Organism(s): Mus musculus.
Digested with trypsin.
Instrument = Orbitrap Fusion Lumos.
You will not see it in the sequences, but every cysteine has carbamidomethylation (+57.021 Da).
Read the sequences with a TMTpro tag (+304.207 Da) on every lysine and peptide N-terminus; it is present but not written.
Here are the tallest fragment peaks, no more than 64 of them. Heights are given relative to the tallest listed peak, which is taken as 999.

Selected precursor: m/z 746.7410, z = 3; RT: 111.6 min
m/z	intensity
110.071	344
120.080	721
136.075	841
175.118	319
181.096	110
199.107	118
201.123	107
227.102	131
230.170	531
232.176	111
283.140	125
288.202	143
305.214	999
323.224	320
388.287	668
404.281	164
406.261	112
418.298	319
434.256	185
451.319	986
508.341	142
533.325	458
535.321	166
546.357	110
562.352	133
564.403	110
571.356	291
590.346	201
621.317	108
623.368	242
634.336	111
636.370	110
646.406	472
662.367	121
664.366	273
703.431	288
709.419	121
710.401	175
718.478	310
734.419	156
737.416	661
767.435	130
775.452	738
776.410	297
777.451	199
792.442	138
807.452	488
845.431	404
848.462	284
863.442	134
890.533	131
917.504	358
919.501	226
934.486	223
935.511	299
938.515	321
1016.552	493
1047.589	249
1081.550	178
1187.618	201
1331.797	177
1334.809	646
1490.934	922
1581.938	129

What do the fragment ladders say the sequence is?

The precursor sits at m/z 746.7410 with charge 3+, so the neutral mass is 2237.201 Da.

Beginning at water plus a proton (19.018), read the y ions from the C-terminus:
y1 175.118: +156.100 = R
y2 288.202: +113.084 = L/I
y ion 571.356: +283.154 = an open gap
y ion 734.419: +163.063 = Y
y ion 848.462: +114.043 = N
y ion 919.501: +71.039 = A
y ion 1016.552: +97.051 = P
y ion 1187.618: +171.066 = possibly G + N
Between the last y ion and the whole peptide (MH+): 1050.59 = an open gap

b ions in order from the N-terminus, measured from a proton (1.007):
b1 434.256: +433.249 = E with the terminal +304.21
b2 533.325: +99.069 = V
b3 646.406: +113.081 = L/I
b4 775.452: +129.046 = E
b5 938.515: +163.063 = Y

Joining the ladders at b 938.515 and y 1187.618: 113.08 = L/I

Combined: EVLEYL[171.066 Da]PANY[283.154 Da]LR. These steps give only the mass of each gap. L = Leu or Ile.

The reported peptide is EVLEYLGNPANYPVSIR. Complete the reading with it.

171.066: GN, 171.064 by calculation
283.154: PVS, 283.153 by calculation
Its calculated mass is 2237.202 Da, and the precursor gives 2237.201.

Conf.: high
What each peak is: 136.075 = imm. Y, 175.118 = y1, 283.140 = internal NPA, 288.202 = y2, 305.214 = tag ion, 406.261 = a1, 434.256 = b1, 533.325 = b2, 571.356 = y5, 646.406 = b3, 734.419 = y6, 775.452 = b4, 848.462 = y7, 919.501 = y8, 938.515 = b5, 1016.552 = y9, 1187.618 = y11